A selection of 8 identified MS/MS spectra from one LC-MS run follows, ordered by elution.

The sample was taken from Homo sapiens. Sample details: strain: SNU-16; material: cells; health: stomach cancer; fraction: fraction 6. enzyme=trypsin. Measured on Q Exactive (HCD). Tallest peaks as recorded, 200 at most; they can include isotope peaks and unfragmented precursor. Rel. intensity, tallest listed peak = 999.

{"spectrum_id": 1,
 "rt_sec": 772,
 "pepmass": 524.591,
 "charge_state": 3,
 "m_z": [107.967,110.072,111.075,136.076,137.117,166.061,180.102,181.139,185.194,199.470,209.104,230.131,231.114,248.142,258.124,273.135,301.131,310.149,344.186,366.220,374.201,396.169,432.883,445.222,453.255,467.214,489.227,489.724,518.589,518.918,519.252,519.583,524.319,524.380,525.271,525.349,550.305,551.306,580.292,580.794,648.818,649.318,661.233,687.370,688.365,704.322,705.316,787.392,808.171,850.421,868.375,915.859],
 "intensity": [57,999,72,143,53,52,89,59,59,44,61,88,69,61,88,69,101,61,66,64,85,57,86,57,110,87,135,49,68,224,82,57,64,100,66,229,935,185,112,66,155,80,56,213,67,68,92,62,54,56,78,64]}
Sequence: QFHATHYHPSNAR(+6.02), probability 99%
Fragment matches: {"110.07": "immonium H", "111.08": "immonium H isotope", "136.08": "immonium Y", "181.14": "y1", "209.10": "internal-HA", "248.14": "a2", "258.12": "b2-H2O", "273.14": "internal-HY-CO", "301.13": "internal-HY", "310.15": "internal-HAT", "344.19": "y6++", "366.22": "y3", "396.17": "b3-NH3", "432.88": "y11+++", "453.26": "y4", "518.59": "precursor-H2O+++", "518.92": "precursor-NH3+++", "519.25": "precursor-NH3+++ isotope", "519.58": "precursor-NH3+++ 2nd isotope", "550.31": "y5", "551.31": "y5 isotope", "580.29": "y10++", "580.79": "y10++ isotope", "648.82": "y11++", "649.32": "y11++ isotope", "687.37": "y6", "704.32": "b6-H2O", "705.32": "b6-NH3", "850.42": "y7", "868.38": "b7-NH3"}

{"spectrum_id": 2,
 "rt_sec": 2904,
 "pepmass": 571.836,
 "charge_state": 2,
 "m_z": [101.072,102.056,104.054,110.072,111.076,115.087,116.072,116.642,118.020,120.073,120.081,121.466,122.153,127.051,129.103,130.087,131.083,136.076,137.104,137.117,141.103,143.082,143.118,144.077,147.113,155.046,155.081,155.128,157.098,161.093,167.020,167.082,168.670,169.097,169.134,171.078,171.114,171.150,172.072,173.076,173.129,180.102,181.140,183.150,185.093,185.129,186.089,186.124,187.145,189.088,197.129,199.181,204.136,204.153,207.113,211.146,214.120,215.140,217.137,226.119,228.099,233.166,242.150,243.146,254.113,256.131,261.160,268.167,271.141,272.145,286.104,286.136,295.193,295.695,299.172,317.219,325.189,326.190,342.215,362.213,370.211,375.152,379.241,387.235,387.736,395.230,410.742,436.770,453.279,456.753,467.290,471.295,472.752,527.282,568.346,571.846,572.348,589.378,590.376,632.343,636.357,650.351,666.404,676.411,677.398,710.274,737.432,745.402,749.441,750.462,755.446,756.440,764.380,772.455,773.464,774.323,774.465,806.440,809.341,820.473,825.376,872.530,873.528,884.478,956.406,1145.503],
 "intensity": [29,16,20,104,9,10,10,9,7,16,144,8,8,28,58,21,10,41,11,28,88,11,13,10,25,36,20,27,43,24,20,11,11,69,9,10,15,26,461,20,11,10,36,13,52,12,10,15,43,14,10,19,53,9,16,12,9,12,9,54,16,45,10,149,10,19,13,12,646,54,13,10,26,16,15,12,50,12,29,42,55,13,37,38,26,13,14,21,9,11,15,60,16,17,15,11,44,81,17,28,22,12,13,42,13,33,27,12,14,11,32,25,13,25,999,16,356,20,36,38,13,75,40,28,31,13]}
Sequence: GNVVPSPLPTR(+6.02), probability 99%
Fragment matches: {"144.08": "a2", "155.05": "b2-NH3", "157.10": "internal-PS-CO", "167.08": "internal-PS-H2O", "169.13": "internal-VP-CO", "172.07": "b2", "173.08": "b2 isotope", "181.14": "y1", "183.15": "internal-PL-CO", "185.09": "internal-PS", "186.12": "internal-NV-CO", "197.13": "internal-VP", "211.15": "internal-PL", "214.12": "internal-NV", "243.15": "a3", "254.11": "b3-NH3", "271.14": "b3", "272.15": "b3 isotope", "295.19": "y5++", "295.70": "y5++ isotope", "342.22": "a4", "362.21": "y3-NH3", "370.21": "b4", "379.24": "y3", "387.24": "y7++", "387.74": "y7++ isotope", "395.23": "internal-PSPL", "436.77": "y8++", "589.38": "y5", "590.38": "y5 isotope", "676.41": "y6", "755.45": "y7-H2O", "756.44": "y7-NH3", "773.46": "y7", "774.47": "y7 isotope", "872.53": "y8", "873.53": "y8 isotope"}

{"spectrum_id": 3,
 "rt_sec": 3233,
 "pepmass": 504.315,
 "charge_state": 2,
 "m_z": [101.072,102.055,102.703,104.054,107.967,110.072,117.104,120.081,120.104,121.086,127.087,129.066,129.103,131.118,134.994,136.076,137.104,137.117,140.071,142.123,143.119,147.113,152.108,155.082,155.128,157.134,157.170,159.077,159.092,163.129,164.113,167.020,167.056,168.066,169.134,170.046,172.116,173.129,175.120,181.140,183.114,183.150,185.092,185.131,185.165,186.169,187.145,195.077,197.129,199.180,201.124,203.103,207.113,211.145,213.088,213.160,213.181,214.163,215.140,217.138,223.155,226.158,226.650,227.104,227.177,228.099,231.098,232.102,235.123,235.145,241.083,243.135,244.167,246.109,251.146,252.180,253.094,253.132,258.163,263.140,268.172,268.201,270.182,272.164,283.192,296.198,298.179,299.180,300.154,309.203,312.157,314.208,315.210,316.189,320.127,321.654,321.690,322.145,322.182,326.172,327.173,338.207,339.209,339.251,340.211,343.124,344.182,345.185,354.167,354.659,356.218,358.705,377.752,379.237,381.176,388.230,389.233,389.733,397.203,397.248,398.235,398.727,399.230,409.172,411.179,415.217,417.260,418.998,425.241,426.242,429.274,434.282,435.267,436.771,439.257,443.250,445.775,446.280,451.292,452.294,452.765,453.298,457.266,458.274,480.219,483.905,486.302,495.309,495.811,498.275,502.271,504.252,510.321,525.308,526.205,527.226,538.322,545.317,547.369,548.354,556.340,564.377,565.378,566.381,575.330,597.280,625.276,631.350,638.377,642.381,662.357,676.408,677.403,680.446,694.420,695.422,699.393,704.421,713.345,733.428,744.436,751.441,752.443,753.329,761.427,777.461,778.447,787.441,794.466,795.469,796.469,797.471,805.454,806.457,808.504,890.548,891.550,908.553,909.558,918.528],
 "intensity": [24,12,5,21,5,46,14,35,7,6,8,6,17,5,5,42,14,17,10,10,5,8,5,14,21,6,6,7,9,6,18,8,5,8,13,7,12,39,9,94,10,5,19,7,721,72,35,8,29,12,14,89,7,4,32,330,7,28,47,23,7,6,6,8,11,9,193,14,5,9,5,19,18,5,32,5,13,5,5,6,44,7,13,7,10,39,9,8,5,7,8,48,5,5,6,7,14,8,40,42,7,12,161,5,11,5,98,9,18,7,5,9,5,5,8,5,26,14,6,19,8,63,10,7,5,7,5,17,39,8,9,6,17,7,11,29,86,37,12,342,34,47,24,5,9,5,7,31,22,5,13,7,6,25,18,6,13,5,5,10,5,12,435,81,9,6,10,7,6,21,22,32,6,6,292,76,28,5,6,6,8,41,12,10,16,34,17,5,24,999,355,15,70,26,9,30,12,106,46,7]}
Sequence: VLTEIIASR(+6.02), probability 99%
Fragment matches: {"102.06": "immonium E", "157.13": "internal-IA-CO", "159.08": "internal-AS", "163.13": "y1-H2O", "164.11": "y1-NH3", "181.14": "y1", "185.13": "internal-IA", "185.17": "a2", "186.17": "a2 isotope", "187.15": "internal-LT-CO", "197.13": "internal-LT-H2O", "199.18": "internal-II-CO", "203.10": "internal-TE-CO", "213.09": "internal-TE-H2O", "213.16": "b2", "214.16": "b2 isotope", "215.14": "internal-LT", "226.65": "y4++", "227.18": "internal-II", "231.10": "internal-TE", "232.10": "internal-TE isotope", "243.14": "internal-EI", "251.15": "y2-NH3", "268.17": "y2", "272.16": "internal-IAS", "283.19": "y5++", "296.20": "b3-H2O", "314.21": "b3", "315.21": "b3 isotope", "322.18": "y3-NH3", "326.17": "internal-LTE-H2O", "327.17": "internal-LTE-H2O isotope", "338.21": "internal-EII-H2O", "339.21": "y3", "340.21": "y3 isotope", "344.18": "internal-LTE", "345.19": "internal-LTE isotope", "356.22": "internal-EII", "389.23": "y7-H2O++", "389.73": "y7-H2O++ isotope", "398.24": "y7++", "425.24": "b4-H2O", "426.24": "b4-H2O isotope", "434.28": "y4-H2O", "435.27": "y4-NH3", "443.25": "b4", "445.78": "y8-H2O++", "446.28": "y8-H2O++ isotope", "452.29": "y4", "453.30": "y4 isotope", "457.27": "internal-LTEI", "458.27": "internal-LTEI isotope", "495.31": "precursor-H2O++", "495.81": "precursor-H2O++ isotope", "538.32": "b5-H2O", "547.37": "y5-H2O", "548.35": "y5-NH3", "556.34": "b5", "565.38": "y5", "566.38": "y5 isotope", "676.41": "y6-H2O", "694.42": "y6", "695.42": "y6 isotope", "777.46": "y7-H2O", "778.45": "y7-NH3", "795.47": "y7", "796.47": "y7 isotope", "797.47": "y7 2nd isotope", "890.55": "y8-H2O", "891.55": "y8-H2O isotope", "908.55": "y8", "909.56": "y8 isotope"}

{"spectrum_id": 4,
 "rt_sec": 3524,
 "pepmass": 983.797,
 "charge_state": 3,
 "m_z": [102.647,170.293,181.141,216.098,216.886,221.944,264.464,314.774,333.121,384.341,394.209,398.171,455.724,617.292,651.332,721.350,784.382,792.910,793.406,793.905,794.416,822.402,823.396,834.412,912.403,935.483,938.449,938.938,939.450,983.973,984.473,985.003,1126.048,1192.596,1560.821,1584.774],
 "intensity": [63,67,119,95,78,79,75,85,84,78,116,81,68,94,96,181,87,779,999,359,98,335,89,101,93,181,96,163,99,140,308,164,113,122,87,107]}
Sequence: SGASGPENFQVGSM(+15.99)PPAQQQITSGQMHR(+6.02), probability 90%
Fragment matches: {"181.14": "y1", "216.10": "b3", "394.21": "internal-PPAQ", "617.29": "y5-NH3", "651.33": "y11-H2O++", "721.35": "y6", "784.38": "y14-NH3++", "792.91": "y14++", "793.41": "y14++ isotope", "793.91": "y14++ 2nd isotope", "822.40": "y7", "935.48": "y8", "938.45": "y17++"}

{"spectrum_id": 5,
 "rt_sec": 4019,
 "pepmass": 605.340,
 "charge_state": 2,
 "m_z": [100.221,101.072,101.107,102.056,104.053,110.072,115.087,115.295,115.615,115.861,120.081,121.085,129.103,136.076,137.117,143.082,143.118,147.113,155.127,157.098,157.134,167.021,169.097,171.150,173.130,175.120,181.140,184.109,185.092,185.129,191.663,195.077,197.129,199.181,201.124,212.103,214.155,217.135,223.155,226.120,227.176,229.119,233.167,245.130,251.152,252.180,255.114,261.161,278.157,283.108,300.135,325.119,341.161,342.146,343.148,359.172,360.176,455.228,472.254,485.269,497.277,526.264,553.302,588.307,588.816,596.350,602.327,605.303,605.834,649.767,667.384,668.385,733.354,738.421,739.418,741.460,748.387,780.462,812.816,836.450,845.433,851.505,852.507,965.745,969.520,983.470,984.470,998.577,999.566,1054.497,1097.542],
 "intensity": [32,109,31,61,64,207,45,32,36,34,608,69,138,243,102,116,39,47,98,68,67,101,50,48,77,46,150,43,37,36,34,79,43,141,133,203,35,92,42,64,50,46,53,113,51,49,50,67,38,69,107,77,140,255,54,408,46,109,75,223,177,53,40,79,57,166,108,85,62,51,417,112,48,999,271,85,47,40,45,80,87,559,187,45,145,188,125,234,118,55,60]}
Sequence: NPFLAAVTTNR(+6.02), probability 99%
Fragment matches: {"115.09": "internal-AA-CO", "120.08": "immonium F", "121.09": "immonium F isotope", "143.08": "internal-AA", "157.13": "internal-LA-CO", "173.13": "internal-VT-CO", "181.14": "y1", "184.11": "a2", "185.13": "internal-LA", "195.08": "b2-NH3", "201.12": "internal-VT", "212.10": "b2", "217.14": "internal-PF-CO", "233.17": "internal-FL-CO", "245.13": "internal-PF", "261.16": "internal-FL", "278.16": "y2-NH3", "341.16": "b3-H2O", "342.15": "b3-NH3", "343.15": "b3-NH3 isotope", "359.17": "b3", "360.18": "b3 isotope", "455.23": "b4-NH3", "472.25": "b4", "497.28": "y4", "526.26": "b5-NH3", "596.35": "y5", "667.38": "y6", "668.39": "y6 isotope", "738.42": "y7", "739.42": "y7 isotope", "851.51": "y8", "852.51": "y8 isotope", "998.58": "y9"}

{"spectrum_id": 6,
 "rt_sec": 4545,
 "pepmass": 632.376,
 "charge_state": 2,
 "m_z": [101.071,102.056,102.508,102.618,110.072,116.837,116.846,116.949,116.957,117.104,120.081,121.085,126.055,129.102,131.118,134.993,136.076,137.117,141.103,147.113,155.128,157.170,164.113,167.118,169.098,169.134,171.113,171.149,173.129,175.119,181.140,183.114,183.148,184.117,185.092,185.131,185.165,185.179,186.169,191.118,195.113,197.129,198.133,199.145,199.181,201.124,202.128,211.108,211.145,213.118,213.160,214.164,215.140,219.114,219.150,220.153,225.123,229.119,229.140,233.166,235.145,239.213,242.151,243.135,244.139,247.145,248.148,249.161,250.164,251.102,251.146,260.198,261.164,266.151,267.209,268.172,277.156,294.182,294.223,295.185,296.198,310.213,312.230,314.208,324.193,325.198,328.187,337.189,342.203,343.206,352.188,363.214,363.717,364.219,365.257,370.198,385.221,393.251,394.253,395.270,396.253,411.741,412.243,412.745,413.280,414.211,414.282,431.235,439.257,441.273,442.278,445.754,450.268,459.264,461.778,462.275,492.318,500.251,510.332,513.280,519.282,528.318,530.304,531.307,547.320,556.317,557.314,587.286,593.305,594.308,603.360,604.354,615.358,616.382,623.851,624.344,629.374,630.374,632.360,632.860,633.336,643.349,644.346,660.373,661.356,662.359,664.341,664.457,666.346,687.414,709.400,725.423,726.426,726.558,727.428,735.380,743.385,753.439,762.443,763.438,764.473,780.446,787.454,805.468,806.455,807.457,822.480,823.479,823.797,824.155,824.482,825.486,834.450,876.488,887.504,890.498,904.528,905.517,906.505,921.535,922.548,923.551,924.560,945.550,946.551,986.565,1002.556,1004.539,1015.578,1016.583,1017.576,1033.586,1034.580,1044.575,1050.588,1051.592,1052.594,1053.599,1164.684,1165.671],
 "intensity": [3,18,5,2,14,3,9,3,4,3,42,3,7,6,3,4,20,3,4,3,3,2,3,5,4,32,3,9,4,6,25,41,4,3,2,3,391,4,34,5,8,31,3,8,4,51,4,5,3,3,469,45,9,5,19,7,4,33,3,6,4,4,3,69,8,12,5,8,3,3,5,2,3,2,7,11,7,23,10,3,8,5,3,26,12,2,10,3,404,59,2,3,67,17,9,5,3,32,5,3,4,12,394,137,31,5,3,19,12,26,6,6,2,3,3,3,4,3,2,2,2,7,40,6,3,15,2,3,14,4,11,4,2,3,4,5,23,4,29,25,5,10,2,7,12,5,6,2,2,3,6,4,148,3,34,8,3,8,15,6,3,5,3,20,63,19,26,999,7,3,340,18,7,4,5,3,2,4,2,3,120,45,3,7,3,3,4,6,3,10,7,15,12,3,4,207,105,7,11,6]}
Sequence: VLEVPPVVYSR(+6.02), probability 99%
Fragment matches: {"102.06": "immonium E", "136.08": "immonium Y", "164.11": "y1-NH3", "167.12": "internal-PP-CO", "169.13": "internal-VP-CO", "171.15": "internal-VV-CO", "181.14": "y1", "185.17": "a2", "186.17": "a2 isotope", "195.11": "internal-PP", "197.13": "internal-VP", "198.13": "internal-VP isotope", "199.15": "internal-VV", "201.12": "internal-EV-CO", "202.13": "internal-EV-CO isotope", "211.11": "internal-EV-H2O", "213.16": "b2", "214.16": "b2 isotope", "215.14": "internal-LE-CO", "225.12": "internal-LE-H2O", "229.12": "internal-EV", "243.14": "internal-LE", "244.14": "internal-LE isotope", "250.16": "y2-H2O", "251.10": "internal-YS", "251.15": "y2-NH3", "268.17": "y2", "294.18": "internal-VPP", "295.19": "internal-VPP isotope", "296.20": "internal-PVV", "314.21": "a3", "324.19": "b3-H2O", "325.20": "b3-H2O isotope", "342.20": "b3", "343.21": "b3 isotope", "363.72": "y6++", "364.22": "y6++ isotope", "393.25": "internal-VPPV", "394.25": "internal-VPPV isotope", "412.24": "y7++", "412.75": "y7++ isotope", "413.28": "a4", "414.21": "y3-NH3", "414.28": "a4 isotope", "431.24": "y3", "439.26": "internal-LEVP", "441.27": "b4", "442.28": "b4 isotope", "459.26": "internal-PVVY", "461.78": "y8++", "513.28": "y4-NH3", "530.30": "y4", "531.31": "y4 isotope", "556.32": "internal-PPVVY", "629.37": "y5", "630.37": "y5 isotope", "643.35": "internal-PPVVYS", "709.40": "y6-NH3", "726.43": "y6", "727.43": "y6 isotope", "805.47": "y7-H2O", "806.46": "y7-NH3", "807.46": "y7-NH3 isotope", "823.48": "y7", "824.48": "y7 isotope", "825.49": "y7 2nd isotope", "905.52": "y8-NH3", "922.55": "y8", "923.55": "y8 isotope", "924.56": "y8 2nd isotope", "1033.59": "y9-H2O", "1051.59": "y9", "1052.59": "y9 isotope", "1053.60": "y9 2nd isotope", "1164.68": "y10"}

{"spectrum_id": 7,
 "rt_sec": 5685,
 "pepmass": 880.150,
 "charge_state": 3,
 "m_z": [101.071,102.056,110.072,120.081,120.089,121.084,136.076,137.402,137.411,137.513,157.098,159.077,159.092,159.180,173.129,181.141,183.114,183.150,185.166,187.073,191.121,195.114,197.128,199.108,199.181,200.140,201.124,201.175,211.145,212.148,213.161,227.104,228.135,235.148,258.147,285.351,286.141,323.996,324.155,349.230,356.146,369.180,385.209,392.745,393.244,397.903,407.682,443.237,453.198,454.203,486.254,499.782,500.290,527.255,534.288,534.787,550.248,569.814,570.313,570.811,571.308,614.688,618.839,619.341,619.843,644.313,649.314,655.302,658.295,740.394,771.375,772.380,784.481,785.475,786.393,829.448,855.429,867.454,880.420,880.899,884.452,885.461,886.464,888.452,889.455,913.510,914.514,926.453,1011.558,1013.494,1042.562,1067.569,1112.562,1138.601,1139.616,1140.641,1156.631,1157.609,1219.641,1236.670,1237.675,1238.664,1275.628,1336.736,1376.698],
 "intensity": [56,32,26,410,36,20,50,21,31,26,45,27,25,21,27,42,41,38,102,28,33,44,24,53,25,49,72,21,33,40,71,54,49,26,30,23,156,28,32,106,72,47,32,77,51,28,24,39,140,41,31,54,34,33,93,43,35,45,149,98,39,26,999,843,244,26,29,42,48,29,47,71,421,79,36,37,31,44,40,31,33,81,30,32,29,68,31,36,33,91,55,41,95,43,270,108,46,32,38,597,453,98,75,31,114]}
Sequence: LVAGSTDQLLSAFVPPEEPPLQPAR(+6.02), probability 99%
Fragment matches: {"101.07": "immonium Q", "102.06": "immonium E", "120.08": "immonium F", "121.08": "immonium F isotope", "159.08": "internal-SA", "173.13": "internal-LS-CO", "181.14": "y1", "183.11": "internal-LS-H2O", "183.15": "internal-PL-CO", "185.17": "a2", "195.11": "internal-PP", "197.13": "internal-VP", "199.11": "internal-PE-CO", "201.12": "internal-LS", "211.15": "internal-PL", "213.16": "b2", "227.10": "internal-PE", "228.14": "internal-VAG", "235.15": "y2-NH3", "324.16": "internal-PPE", "349.23": "y3", "356.15": "internal-PEE", "392.75": "y7++", "393.24": "y7++ isotope", "453.20": "internal-PPEE", "454.20": "internal-PPEE isotope", "550.25": "internal-PPEEP", "570.31": "y10++", "570.81": "y10++ isotope", "571.31": "y10++ 2nd isotope", "618.84": "y11++", "619.34": "y11++ isotope", "619.84": "y11++ 2nd isotope", "644.31": "b7", "772.38": "b8", "784.48": "y7", "867.45": "b9-H2O", "885.46": "b9", "886.46": "b9 isotope", "913.51": "y8", "914.51": "y8 isotope", "1042.56": "y9", "1067.57": "b11-H2O", "1138.60": "b12-H2O", "1139.62": "y10", "1156.63": "b12", "1219.64": "y11-NH3", "1236.67": "y11", "1237.68": "y11 isotope"}

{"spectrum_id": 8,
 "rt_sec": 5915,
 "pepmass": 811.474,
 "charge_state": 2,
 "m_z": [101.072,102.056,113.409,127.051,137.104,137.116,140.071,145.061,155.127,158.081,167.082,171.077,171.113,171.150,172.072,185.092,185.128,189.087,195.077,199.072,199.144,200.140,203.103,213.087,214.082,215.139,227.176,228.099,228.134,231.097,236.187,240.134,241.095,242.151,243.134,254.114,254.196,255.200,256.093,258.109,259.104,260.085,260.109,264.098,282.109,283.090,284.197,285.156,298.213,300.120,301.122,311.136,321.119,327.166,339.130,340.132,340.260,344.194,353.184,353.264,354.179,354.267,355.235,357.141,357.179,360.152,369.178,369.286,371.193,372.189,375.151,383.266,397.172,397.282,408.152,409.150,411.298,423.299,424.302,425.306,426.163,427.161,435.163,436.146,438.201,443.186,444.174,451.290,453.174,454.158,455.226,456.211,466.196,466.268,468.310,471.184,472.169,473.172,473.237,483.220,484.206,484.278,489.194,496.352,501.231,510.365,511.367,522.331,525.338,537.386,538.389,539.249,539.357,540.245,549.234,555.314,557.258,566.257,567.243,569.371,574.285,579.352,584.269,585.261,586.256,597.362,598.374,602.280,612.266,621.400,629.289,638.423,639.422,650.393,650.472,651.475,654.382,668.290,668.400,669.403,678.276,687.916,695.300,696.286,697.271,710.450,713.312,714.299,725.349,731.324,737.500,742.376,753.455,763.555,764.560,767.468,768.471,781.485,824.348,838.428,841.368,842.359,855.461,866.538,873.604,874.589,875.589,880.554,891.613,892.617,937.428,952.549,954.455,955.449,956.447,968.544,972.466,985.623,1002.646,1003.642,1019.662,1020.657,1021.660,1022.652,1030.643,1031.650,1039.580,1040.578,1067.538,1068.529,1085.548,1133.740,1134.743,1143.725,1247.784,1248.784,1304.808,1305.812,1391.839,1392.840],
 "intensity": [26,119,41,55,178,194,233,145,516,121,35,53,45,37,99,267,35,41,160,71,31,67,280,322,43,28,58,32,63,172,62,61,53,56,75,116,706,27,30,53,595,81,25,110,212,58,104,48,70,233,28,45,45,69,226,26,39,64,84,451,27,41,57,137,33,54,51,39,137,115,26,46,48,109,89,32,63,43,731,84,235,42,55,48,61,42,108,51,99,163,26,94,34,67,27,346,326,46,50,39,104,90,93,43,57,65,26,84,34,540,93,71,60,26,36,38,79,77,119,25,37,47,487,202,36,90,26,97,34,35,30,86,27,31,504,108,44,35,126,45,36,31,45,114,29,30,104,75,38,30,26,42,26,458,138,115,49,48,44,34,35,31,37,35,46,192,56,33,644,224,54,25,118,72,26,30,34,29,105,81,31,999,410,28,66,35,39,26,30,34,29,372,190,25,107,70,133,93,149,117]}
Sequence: ETSGNLEQLLLAVVK(+8.01), probability 90%
Fragment matches: {"101.07": "immonium Q", "102.06": "a1", "127.05": "internal-SG-H2O", "137.12": "y1-H2O", "145.06": "internal-SG", "155.13": "y1", "171.08": "internal-TS-H2O", "171.11": "internal-AV", "171.15": "internal-VV-CO", "172.07": "internal-GN", "185.13": "internal-LA", "189.09": "internal-TS", "199.14": "internal-VV", "200.14": "internal-NL-CO", "203.10": "a2", "213.09": "b2-H2O", "215.14": "internal-LE-CO", "227.18": "internal-LL", "228.13": "internal-NL", "231.10": "b2", "236.19": "y2-H2O", "241.10": "internal-SGN-H2O", "242.15": "internal-QL", "243.13": "internal-LE", "254.20": "y2", "255.20": "y2 isotope", "258.11": "internal-EQ", "259.10": "internal-SGN", "260.11": "internal-SGN isotope", "284.20": "internal-LAV", "285.16": "internal-GNL", "298.21": "internal-LLA", "300.12": "b3-H2O", "301.12": "b3-H2O isotope", "340.26": "internal-LLL", "353.18": "internal-LEQ-H2O", "353.26": "y3", "354.27": "y3 isotope", "355.24": "internal-QLL", "357.14": "b4-H2O", "357.18": "internal-NLE", "360.15": "internal-TSGN", "371.19": "internal-LEQ", "372.19": "internal-SGNL", "375.15": "b4", "383.27": "internal-LAVV", "397.28": "internal-LLAV", "411.30": "internal-LLLA", "424.30": "y4", "425.31": "y4 isotope", "471.18": "b5-H2O", "472.17": "b5-NH3", "473.17": "b5-NH3 isotope", "484.28": "internal-LEQL", "489.19": "b5", "537.39": "y5", "538.39": "y5 isotope", "574.29": "a6", "584.27": "b6-H2O", "602.28": "b6", "650.47": "y6", "651.48": "y6 isotope", "713.31": "b7-H2O", "714.30": "b7-NH3", "731.32": "b7", "763.56": "y7", "764.56": "y7 isotope", "841.37": "b8-H2O", "842.36": "b8-NH3", "874.59": "y8-NH3", "875.59": "y8-NH3 isotope", "891.61": "y8", "892.62": "y8 isotope", "954.46": "b9-H2O", "972.47": "b9", "1002.65": "y9-H2O", "1003.64": "y9-H2O isotope", "1020.66": "y9", "1021.66": "y9 isotope", "1067.54": "b10-H2O", "1068.53": "b10-NH3", "1085.55": "b10", "1133.74": "y10", "1134.74": "y10 isotope", "1247.78": "y11", "1248.78": "y11 isotope", "1304.81": "y12", "1305.81": "y12 isotope", "1391.84": "y13", "1392.84": "y13 isotope"}